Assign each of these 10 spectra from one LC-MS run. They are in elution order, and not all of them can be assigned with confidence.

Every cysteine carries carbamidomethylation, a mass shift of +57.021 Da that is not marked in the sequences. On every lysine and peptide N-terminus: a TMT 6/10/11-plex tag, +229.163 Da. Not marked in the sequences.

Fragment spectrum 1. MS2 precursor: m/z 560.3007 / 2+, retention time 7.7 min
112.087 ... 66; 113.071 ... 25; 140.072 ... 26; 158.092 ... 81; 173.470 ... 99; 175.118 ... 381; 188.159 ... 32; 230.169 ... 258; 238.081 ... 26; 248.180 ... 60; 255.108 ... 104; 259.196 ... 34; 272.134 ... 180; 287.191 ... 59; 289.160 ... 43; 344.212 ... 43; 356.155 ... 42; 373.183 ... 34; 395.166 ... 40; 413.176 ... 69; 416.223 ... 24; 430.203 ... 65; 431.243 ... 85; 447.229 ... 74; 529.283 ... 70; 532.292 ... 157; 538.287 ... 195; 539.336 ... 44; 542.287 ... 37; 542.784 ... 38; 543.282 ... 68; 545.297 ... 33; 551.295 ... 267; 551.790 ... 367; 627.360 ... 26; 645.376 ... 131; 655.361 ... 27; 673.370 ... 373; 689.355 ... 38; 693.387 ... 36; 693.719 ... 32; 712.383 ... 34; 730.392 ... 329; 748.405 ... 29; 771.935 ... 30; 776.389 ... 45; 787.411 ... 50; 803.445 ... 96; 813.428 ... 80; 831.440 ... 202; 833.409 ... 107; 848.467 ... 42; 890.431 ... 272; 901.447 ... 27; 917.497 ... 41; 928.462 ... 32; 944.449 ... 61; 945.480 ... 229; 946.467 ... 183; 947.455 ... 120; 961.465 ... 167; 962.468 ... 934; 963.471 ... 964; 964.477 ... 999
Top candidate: GGSEIGTNR (prob. 99%)
Share of listed intensity explained: 43%
Precursor neutral mass: 1118.587 Da
Stretches of unproven order: E4-I5
Interpreted peaks:
m/z 112.09: imm. R-NH3
m/z 158.09: y1-NH3
m/z 175.12: y1
m/z 230.17: whole tag
m/z 259.20: a1
m/z 272.13: y2-NH3
m/z 287.19: b1
m/z 289.16: y2
m/z 344.21: b2
m/z 373.18: y3-NH3
m/z 430.20: y4-NH3
m/z 431.24: b3
m/z 447.23: y4
m/z 543.28: y5-NH3
m/z 551.30: prec-H2O(2+)
m/z 551.79: prec-NH3(2+)
m/z 645.38: a5
m/z 655.36: b5-H2O
m/z 673.37: b5
m/z 689.36: y6
m/z 712.38: b6-H2O
m/z 730.39: b6
m/z 776.39: y7
m/z 803.45: a7
m/z 813.43: b7-H2O
m/z 831.44: b7
m/z 833.41: y8
m/z 928.46: b8-NH3
m/z 945.48: b8

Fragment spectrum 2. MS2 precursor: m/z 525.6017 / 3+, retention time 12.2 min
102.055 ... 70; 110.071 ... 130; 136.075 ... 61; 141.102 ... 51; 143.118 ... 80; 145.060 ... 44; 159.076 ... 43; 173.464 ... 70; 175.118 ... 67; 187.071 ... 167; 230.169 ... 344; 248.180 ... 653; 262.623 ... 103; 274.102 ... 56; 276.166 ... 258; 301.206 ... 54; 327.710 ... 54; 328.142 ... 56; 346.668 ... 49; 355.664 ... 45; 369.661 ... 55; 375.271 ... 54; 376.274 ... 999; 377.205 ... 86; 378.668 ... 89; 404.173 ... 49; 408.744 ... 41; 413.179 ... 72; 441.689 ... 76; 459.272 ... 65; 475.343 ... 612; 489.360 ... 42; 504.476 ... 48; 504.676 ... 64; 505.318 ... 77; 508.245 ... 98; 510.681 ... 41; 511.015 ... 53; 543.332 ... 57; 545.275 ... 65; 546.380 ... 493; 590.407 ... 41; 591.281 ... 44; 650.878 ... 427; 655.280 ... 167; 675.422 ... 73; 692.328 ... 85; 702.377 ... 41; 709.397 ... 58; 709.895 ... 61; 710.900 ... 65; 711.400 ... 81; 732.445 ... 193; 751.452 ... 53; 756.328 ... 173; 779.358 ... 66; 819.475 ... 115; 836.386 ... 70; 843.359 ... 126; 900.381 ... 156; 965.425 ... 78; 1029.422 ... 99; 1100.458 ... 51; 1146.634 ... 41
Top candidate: M[Oxidation]MM[Oxidation]TSGEAVK (prob. 75%); M[Oxidation]M[Oxidation]MTSGEAVK (prob. 20%)
Precursor neutral mass: 1573.783 Da
Interpreted peaks, assuming the first:
m/z 102.06: imm. E
m/z 145.06: internal SG
m/z 159.08: internal GE-CO
m/z 187.07: internal GE
m/z 230.17: whole tag
m/z 274.10: internal SGE
m/z 376.27: y1
m/z 377.21: b1
m/z 475.34: y2
m/z 508.25: b2
m/z 546.38: y3
m/z 591.28: b3-CH4SO
m/z 655.28: b3
m/z 675.42: y4
m/z 692.33: b4-CH4SO
m/z 732.45: y5
m/z 756.33: b4
m/z 779.36: b5-CH4SO
m/z 819.48: y6
m/z 836.39: b6-CH4SO
m/z 843.36: b5
m/z 900.38: b6
m/z 965.43: b7-CH4SO
m/z 1029.42: b7
m/z 1100.46: b8

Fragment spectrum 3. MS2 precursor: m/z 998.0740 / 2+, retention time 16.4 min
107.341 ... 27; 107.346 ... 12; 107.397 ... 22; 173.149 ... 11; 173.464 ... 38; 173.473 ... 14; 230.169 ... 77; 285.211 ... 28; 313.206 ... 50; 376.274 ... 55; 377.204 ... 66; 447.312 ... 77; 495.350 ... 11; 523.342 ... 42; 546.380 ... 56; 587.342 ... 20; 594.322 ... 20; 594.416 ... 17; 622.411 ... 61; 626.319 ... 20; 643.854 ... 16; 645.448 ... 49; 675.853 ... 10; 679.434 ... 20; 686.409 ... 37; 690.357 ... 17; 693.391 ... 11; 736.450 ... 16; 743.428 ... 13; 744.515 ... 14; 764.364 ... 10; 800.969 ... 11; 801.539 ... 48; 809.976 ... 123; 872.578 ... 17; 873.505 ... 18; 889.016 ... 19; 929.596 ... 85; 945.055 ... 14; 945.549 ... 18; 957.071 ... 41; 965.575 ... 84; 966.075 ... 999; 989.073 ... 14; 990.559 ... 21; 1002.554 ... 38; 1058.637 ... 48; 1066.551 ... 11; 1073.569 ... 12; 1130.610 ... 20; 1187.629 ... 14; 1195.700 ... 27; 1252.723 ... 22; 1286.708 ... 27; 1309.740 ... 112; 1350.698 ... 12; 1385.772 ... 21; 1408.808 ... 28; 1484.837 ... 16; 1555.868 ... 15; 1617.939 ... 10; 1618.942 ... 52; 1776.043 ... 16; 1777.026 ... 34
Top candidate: M[Oxidation]PLVGGHEGAGVVVAK (prob. 99%)
Share of listed intensity explained: 80%
Precursor neutral mass: 1994.133 Da
Stretches of unproven order: P2-L3
Interpreted peaks:
m/z 230.17: whole tag
m/z 376.27: y1
m/z 377.20: b1
m/z 447.31: y2
m/z 523.34: b3-CH4SO
m/z 546.38: y3
m/z 587.34: b3
m/z 622.41: b4-CH4SO
m/z 626.32: b11(2+)
m/z 645.45: y4
m/z 675.85: b12(2+)
m/z 679.43: b5-CH4SO
m/z 686.41: b4
m/z 736.45: b6-CH4SO
m/z 743.43: b5
m/z 744.52: y5
m/z 800.97: y15-H2O(2+)
m/z 801.54: y6
m/z 809.98: y15(2+)
m/z 872.58: y7
m/z 929.60: y8
m/z 966.08: prec-CH4SO(2+)
m/z 989.07: prec-H2O(2+)
m/z 1002.55: b8-CH4SO
m/z 1058.64: y9
m/z 1066.55: b8
m/z 1130.61: b10-CH4SO
m/z 1187.63: b11-CH4SO
m/z 1195.70: y10
m/z 1252.72: y11
m/z 1286.71: b12-CH4SO
m/z 1309.74: y12
m/z 1350.70: b12
m/z 1385.77: b13-CH4SO
m/z 1408.81: y13
m/z 1484.84: b14-CH4SO
m/z 1555.87: b15-CH4SO
m/z 1618.94: y15

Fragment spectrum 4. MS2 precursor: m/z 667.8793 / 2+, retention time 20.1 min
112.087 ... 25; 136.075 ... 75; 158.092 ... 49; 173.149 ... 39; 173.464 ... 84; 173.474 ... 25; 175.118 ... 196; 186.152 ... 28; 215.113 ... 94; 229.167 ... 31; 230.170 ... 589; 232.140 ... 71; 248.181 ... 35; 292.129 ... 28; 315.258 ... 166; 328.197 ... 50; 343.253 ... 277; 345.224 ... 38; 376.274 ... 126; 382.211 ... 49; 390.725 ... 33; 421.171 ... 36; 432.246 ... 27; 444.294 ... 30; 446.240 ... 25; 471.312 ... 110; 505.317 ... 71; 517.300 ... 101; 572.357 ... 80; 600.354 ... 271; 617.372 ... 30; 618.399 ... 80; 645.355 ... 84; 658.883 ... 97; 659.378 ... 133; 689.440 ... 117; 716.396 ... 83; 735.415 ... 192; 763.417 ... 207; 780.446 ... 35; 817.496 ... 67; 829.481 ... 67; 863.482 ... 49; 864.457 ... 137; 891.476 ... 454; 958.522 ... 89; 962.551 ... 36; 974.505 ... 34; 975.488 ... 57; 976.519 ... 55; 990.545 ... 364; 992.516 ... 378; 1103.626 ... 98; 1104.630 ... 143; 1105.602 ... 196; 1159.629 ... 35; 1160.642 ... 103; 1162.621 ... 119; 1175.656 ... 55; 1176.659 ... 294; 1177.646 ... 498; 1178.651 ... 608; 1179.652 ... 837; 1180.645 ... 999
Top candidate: LQEYQVIGR (prob. 90%)
Share of listed intensity explained: 44%
Precursor neutral mass: 1333.744 Da
Stretches of unproven order: none
Interpreted peaks:
m/z 112.09: imm. R-NH3
m/z 136.08: imm. Y
m/z 158.09: y1-NH3
m/z 175.12: y1
m/z 215.11: y2-NH3
m/z 230.17: whole tag
m/z 232.14: y2
m/z 315.26: a1
m/z 328.20: y3-NH3
m/z 343.25: b1
m/z 345.22: y3
m/z 421.17: internal QEY
m/z 444.29: y4
m/z 471.31: b2
m/z 600.35: b3
m/z 658.88: prec-H2O(2+)
m/z 735.42: y6
m/z 763.42: b4
m/z 863.48: a5
m/z 864.46: y7
m/z 891.48: b5
m/z 962.55: a6
m/z 974.51: y8-H2O
m/z 975.49: y8-NH3
m/z 990.55: b6
m/z 992.52: y8
m/z 1103.63: b7
m/z 1160.64: b8

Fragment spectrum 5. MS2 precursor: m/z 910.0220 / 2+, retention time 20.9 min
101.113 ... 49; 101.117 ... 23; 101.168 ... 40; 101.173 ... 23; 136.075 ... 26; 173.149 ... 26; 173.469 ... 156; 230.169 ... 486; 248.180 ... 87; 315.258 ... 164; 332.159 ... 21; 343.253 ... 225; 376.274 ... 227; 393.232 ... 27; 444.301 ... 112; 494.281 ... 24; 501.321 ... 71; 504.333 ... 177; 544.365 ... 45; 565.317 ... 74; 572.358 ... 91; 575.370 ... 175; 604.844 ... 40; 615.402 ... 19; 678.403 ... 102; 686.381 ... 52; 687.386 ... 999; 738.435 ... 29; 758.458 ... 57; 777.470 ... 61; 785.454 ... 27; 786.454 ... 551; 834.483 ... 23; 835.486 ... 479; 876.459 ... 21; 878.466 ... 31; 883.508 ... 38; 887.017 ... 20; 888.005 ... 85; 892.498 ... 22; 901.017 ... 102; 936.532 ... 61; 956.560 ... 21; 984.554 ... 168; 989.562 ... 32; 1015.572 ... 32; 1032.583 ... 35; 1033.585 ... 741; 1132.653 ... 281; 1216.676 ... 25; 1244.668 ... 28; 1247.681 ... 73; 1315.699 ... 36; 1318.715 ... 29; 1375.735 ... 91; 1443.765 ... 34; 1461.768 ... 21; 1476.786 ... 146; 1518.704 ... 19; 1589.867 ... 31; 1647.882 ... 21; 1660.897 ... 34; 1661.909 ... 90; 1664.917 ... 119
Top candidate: ITGADVPTPYAQK (prob. 99%)
Share of listed intensity explained: 80%
Precursor neutral mass: 1818.029 Da
Stretches of unproven order: none
Interpreted peaks:
m/z 136.08: imm. Y
m/z 230.17: whole tag
m/z 315.26: a1
m/z 332.16: internal PYA
m/z 343.25: b1
m/z 376.27: y1
m/z 444.30: b2
m/z 501.32: b3
m/z 504.33: y2
m/z 544.37: a4
m/z 572.36: b4
m/z 575.37: y3
m/z 687.39: b5
m/z 738.44: y4
m/z 758.46: a6
m/z 786.45: b6
m/z 835.49: y5
m/z 883.51: b7
m/z 901.02: prec-H2O(2+)
m/z 936.53: y6
m/z 956.56: a8
m/z 984.55: b8
m/z 1015.57: y7-H2O
m/z 1033.59: y7
m/z 1132.65: y8
m/z 1216.68: a10
m/z 1244.67: b10
m/z 1247.68: y9
m/z 1315.70: b11
m/z 1318.72: y10
m/z 1375.74: y11
m/z 1443.77: b12
m/z 1476.79: y12

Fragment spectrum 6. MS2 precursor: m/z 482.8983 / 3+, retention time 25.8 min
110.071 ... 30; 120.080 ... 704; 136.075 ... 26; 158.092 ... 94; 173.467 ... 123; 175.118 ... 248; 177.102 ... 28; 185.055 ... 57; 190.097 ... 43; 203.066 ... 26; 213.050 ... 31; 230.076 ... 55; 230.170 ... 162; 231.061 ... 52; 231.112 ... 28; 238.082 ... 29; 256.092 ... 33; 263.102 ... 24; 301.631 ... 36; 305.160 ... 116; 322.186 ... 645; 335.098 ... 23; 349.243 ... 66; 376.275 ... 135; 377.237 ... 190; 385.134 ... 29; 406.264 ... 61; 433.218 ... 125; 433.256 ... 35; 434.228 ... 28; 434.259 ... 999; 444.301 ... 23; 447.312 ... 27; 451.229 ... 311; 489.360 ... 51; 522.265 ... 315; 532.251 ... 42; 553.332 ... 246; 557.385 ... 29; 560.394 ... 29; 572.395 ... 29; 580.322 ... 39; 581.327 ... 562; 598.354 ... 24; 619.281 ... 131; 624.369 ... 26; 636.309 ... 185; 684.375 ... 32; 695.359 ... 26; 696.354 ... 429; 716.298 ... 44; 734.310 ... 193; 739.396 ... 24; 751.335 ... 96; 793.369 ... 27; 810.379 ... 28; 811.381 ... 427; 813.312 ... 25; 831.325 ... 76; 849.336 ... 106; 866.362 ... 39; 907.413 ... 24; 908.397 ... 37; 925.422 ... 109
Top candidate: FGFDDNAEFR (prob. 99%)
Share of listed intensity explained: 84%
Precursor neutral mass: 1445.673 Da
Stretches of unproven order: none
Interpreted peaks:
m/z 120.08: imm. F
m/z 158.09: y1-NH3
m/z 175.12: y1
m/z 203.07: internal DD-CO
m/z 230.08: internal DN
m/z 230.17: whole tag
m/z 231.06: internal DD
m/z 263.10: internal FD
m/z 305.16: y2-NH3
m/z 322.19: y2
m/z 349.24: a1
m/z 377.24: b1
m/z 406.26: a2
m/z 433.22: y3-H2O
m/z 434.26: b2
m/z 451.23: y3
m/z 522.27: y4
m/z 553.33: a3
m/z 581.33: b3
m/z 619.28: y5-NH3
m/z 636.31: y5
m/z 696.35: b4
m/z 734.31: y6-NH3
m/z 751.34: y6
m/z 793.37: b5-H2O
m/z 811.38: b5
m/z 849.34: y7-NH3
m/z 866.36: y7
m/z 907.41: b6-H2O
m/z 908.40: b6-NH3
m/z 925.42: b6

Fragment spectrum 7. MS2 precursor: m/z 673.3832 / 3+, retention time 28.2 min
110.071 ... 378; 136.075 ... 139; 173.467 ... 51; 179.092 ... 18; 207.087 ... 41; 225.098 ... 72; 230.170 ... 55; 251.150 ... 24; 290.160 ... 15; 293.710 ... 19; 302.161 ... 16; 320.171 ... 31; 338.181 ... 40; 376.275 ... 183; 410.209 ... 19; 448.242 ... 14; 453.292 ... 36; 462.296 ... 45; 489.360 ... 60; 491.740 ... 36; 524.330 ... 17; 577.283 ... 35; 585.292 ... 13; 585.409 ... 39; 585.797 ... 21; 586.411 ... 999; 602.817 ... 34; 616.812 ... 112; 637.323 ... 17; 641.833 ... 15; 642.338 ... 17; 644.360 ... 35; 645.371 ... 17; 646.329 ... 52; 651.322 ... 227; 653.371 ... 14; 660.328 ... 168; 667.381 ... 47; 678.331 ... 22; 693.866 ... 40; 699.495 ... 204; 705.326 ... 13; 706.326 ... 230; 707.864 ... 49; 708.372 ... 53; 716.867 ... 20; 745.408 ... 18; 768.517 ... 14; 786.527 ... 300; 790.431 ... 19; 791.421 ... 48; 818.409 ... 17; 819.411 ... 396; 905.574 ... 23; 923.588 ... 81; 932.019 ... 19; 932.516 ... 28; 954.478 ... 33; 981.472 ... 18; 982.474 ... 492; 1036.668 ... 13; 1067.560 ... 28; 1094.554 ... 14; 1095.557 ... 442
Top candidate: SMEEIYLHSLPIK (prob. 99%)
Share of listed intensity explained: 89%
Precursor neutral mass: 2017.128 Da
Stretches of unproven order: S1-M2
Interpreted peaks:
m/z 110.07: imm. H
m/z 136.08: imm. Y
m/z 207.09: internal HS-H2O
m/z 225.10: internal HS
m/z 230.17: whole tag
m/z 251.15: internal LH
m/z 293.71: y3(2+)
m/z 320.17: internal LHS-H2O
m/z 338.18: internal LHS
m/z 376.28: y1
m/z 448.24: b2
m/z 453.29: y6-H2O(2+)
m/z 462.30: y6(2+)
m/z 489.36: y2
m/z 577.28: b3
m/z 586.41: y3
m/z 616.81: b8(2+)
m/z 651.32: b9-H2O(2+)
m/z 660.33: b9(2+)
m/z 667.38: prec-H2O(3+)
m/z 678.33: a4
m/z 699.50: y4
m/z 706.33: b4
m/z 707.86: b10-H2O(2+)
m/z 708.37: b10-H2O(2+) isotope
m/z 716.87: b10(2+)
m/z 768.52: y5-H2O
m/z 786.53: y5
m/z 791.42: a5
m/z 819.41: b5
m/z 905.57: y6-H2O
m/z 923.59: y6
m/z 954.48: a6
m/z 982.47: b6
m/z 1036.67: y7
m/z 1067.56: a7
m/z 1095.56: b7

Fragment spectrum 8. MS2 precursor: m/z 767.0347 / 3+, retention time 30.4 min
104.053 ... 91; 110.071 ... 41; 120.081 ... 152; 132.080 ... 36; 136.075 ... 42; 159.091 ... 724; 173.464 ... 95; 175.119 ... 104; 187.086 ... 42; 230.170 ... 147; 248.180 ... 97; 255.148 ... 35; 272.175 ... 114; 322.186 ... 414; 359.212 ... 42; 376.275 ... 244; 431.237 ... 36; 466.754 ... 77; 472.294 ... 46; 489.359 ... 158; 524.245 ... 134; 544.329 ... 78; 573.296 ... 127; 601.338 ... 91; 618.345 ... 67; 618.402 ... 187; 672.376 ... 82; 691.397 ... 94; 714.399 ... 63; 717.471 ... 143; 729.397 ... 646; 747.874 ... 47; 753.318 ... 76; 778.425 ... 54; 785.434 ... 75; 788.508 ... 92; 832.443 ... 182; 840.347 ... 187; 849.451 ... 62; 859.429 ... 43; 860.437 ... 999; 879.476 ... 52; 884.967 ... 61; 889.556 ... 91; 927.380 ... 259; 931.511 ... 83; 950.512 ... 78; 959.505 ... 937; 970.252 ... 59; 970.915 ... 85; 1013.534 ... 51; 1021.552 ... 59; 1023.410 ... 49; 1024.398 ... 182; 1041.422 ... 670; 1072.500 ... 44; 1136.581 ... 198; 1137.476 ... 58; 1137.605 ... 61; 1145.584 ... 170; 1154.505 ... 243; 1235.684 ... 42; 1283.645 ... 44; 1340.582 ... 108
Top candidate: EIEAGMVWINSSNDSDFR (prob. 99%)
Share of listed intensity explained: 69%
Precursor neutral mass: 2298.082 Da
Stretches of unproven order: N13-D14, S15-D16
Interpreted peaks:
m/z 104.05: imm. M
m/z 120.08: imm. F
m/z 159.09: imm. W
m/z 175.12: y1
m/z 230.17: whole tag
m/z 322.19: y2
m/z 359.21: b1
m/z 472.29: b2
m/z 524.25: y4
m/z 601.34: b3
m/z 672.38: b4
m/z 729.40: b5
m/z 753.32: y6
m/z 832.44: a6
m/z 840.35: y7
m/z 860.44: b6
m/z 927.38: y8
m/z 931.51: a7
m/z 959.51: b7
m/z 1023.41: y9-H2O
m/z 1024.40: y9-NH3
m/z 1041.42: y9
m/z 1137.48: y10-NH3
m/z 1145.58: b8
m/z 1154.51: y10
m/z 1340.58: y11
Probably co-isolated: SQVFSTAADFQTAVEIK/3 at m/z 767.42, with y1 376.28, y2 489.36, b3 544.33, y3 618.40, b4 691.40, y4 717.47, b5 778.43, y5 788.51, b6 879.48, y6 889.56, b7 950.51, b8 1021.55, b9 1136.58, b10 1283.65

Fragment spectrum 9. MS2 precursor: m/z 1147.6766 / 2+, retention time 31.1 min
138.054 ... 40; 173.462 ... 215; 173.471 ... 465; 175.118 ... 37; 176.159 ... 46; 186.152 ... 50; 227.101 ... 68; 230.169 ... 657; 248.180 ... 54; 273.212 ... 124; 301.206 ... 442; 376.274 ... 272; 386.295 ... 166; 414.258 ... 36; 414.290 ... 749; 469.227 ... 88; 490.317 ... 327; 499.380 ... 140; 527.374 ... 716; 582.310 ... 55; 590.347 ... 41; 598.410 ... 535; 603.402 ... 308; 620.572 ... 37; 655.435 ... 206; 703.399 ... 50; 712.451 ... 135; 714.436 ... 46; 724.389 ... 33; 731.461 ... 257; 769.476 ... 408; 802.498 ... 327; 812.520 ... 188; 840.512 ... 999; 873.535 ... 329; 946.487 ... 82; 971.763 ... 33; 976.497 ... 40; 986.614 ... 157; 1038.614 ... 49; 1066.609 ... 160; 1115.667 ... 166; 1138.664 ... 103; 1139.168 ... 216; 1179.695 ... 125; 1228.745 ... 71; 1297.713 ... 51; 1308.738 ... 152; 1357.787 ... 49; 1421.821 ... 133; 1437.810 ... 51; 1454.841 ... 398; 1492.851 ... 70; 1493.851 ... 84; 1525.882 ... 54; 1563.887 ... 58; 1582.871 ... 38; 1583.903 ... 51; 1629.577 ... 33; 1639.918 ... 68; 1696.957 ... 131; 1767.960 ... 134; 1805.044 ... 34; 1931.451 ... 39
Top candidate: ALIAGGGAPEIEIAAQLNK (prob. 99%)
Share of listed intensity explained: 87%
Precursor neutral mass: 2293.339 Da
Stretches of unproven order: none
Interpreted peaks:
m/z 227.10: internal PE
m/z 230.17: whole tag
m/z 273.21: a1
m/z 301.21: b1
m/z 376.27: y1
m/z 386.30: a2
m/z 414.29: b2
m/z 469.23: internal PEIE
m/z 490.32: y2
m/z 499.38: a3
m/z 527.37: b3
m/z 582.31: internal PEIEI
m/z 598.41: b4
m/z 603.40: y3
m/z 655.44: b5
m/z 712.45: b6
m/z 714.44: y4-NH3
m/z 731.46: y4
m/z 769.48: b7
m/z 802.50: y5
m/z 812.52: a8
m/z 840.51: b8
m/z 873.54: y6
m/z 986.61: y7
m/z 1038.61: a10
m/z 1066.61: b10
m/z 1115.67: y8
m/z 1138.66: prec-H2O(2+)
m/z 1139.17: prec-NH3(2+)
m/z 1179.70: b11
m/z 1228.75: y9
m/z 1308.74: b12
m/z 1357.79: y10
m/z 1421.82: b13
m/z 1437.81: y11-NH3
m/z 1454.84: y11
m/z 1492.85: b14
m/z 1493.85: b14 isotope
m/z 1525.88: y12
m/z 1563.89: b15
m/z 1639.92: y14
m/z 1696.96: y15
m/z 1767.96: y16
m/z 1805.04: b17

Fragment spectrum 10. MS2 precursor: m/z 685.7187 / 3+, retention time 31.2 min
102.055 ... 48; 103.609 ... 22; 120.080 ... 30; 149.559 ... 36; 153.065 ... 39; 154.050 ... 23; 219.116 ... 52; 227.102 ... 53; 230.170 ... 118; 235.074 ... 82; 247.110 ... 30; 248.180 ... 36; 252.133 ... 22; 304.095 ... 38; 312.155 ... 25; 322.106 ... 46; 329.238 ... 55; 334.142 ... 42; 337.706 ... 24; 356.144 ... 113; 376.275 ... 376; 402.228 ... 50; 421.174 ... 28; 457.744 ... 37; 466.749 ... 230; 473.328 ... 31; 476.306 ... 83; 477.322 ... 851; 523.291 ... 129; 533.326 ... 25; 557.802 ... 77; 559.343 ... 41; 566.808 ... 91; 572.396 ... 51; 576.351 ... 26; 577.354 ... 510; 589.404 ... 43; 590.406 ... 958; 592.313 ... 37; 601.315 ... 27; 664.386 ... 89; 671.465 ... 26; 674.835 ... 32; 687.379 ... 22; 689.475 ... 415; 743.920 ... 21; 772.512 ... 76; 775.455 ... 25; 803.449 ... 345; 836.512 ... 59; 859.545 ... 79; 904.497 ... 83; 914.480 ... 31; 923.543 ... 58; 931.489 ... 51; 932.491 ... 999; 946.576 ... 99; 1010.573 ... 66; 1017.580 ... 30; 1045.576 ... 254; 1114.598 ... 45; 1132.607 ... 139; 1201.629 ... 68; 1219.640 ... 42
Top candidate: VFTPEEISSM[Oxidation]VLTK (prob. 99%)
Share of listed intensity explained: 85%
Precursor neutral mass: 2054.134 Da
Stretches of unproven order: P4-E5
Interpreted peaks:
m/z 102.06: imm. E
m/z 120.08: imm. F
m/z 219.12: internal M[Oxidation]V-CO
m/z 227.10: internal PE
m/z 230.17: whole tag
m/z 235.07: internal SM[Oxidation]
m/z 247.11: internal M[Oxidation]V
m/z 304.10: internal SSM[Oxidation]-H2O
m/z 322.11: internal SSM[Oxidation]
m/z 329.24: b1
m/z 334.14: internal SM[Oxidation]V
m/z 356.14: internal PEE
m/z 376.28: y1
m/z 421.17: internal SSM[Oxidation]V
m/z 476.31: b2
m/z 477.32: y2
m/z 559.34: b3-H2O
m/z 572.40: y3-H2O
m/z 577.35: b3
m/z 590.41: y3
m/z 664.39: prec-CH4SO(3+)
m/z 671.47: y4-H2O
m/z 689.48: y4
m/z 772.51: y5-CH4SO
m/z 775.46: a5
m/z 803.45: b5
m/z 836.51: y5
m/z 859.55: y6-CH4SO
m/z 904.50: a6
m/z 914.48: b6-H2O
m/z 923.54: y6
m/z 932.49: b6
m/z 946.58: y7-CH4SO
m/z 1010.57: y7
m/z 1017.58: a7
m/z 1045.58: b7
m/z 1114.60: b8-H2O
m/z 1132.61: b8
m/z 1201.63: b9-H2O
m/z 1219.64: b9

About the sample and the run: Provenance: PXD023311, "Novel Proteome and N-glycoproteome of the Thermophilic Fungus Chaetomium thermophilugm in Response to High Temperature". This sample is of Thermochaetoides thermophila origin. The protease used was trypsin. Mass spectrometer: Q Exactive Plus. Fragmentation method: HCD.